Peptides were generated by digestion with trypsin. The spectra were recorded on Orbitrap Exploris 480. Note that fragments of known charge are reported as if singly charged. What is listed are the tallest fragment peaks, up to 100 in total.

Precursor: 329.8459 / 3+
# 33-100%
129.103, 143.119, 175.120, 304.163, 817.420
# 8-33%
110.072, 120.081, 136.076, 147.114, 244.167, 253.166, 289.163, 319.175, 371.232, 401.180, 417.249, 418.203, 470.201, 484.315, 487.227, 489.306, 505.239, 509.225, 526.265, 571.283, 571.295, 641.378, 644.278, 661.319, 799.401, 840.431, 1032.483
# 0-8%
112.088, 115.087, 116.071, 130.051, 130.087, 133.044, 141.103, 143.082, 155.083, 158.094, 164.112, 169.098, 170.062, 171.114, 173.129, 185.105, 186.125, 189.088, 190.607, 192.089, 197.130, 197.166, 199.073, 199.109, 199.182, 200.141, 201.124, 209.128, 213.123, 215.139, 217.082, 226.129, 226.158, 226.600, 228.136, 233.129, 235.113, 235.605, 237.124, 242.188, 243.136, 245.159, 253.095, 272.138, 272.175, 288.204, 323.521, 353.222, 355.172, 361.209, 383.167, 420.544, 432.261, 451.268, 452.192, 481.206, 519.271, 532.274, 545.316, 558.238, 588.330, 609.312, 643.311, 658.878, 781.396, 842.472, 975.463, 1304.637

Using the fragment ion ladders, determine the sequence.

Neutral precursor mass: 986.516 Da, from m/z 329.8459 at charge 3+.

y ladder from the C-terminus, baseline water + proton = 19.018:
y1 175.120: +156.102 = R
y2 304.163: +129.043 = E
y3 417.249: +113.086 = L/I
y4 532.274: +115.025 = D
y5 661.319: +129.045 = E
y6 817.420: +156.101 = R
Between the last y ion and the whole peptide (MH+): 170.10 = L/I with the terminal +57.02

b series from the N-terminal end, starting value H+ (1.007):
b1 171.114: +170.107 = L/I with the terminal +57.02
b? 571.283: +400.169 = unidentified residues
From the last b ion to the whole peptide (MH+ - H2O): 398.23 = unidentified residues

The peptide in the match is (cam)-LREDLER, at 986.515 Da by calculation. These steps cannot tell L from I.

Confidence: 0.85
Fragment assignments: Imm-R-NH3 = 112.088 | a1 = 143.119 | y1-NH3 = 158.094 | b2++ = 164.112 | b1 = 171.114 | y1 = 175.120 | y3++ = 209.128 | y2 = 304.163 | internal-RED-H2O = 383.167 | internal-RED = 401.180 | y3 = 417.249 | y4 = 532.274 | b4 = 571.283 | y5-H2O = 643.311 | y5 = 661.319 | y6 = 817.420